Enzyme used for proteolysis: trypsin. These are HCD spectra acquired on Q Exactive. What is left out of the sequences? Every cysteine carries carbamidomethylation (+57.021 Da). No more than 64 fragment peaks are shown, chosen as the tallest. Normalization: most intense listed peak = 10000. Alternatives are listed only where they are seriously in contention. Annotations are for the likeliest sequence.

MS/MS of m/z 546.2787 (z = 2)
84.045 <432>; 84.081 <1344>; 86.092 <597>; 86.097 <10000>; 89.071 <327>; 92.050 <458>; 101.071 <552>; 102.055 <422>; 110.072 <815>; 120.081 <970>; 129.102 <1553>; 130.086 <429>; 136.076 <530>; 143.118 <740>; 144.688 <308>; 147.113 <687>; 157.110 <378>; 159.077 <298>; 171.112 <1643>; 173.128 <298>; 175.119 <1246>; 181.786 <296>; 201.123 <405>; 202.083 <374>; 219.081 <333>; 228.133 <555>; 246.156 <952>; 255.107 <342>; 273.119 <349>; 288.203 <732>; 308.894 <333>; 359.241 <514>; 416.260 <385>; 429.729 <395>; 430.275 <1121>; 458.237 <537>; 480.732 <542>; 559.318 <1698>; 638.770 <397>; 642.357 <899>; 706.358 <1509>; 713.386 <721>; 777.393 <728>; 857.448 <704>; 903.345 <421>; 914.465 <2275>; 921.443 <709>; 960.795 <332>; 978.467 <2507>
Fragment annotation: no assignments
ID: no peptide assigned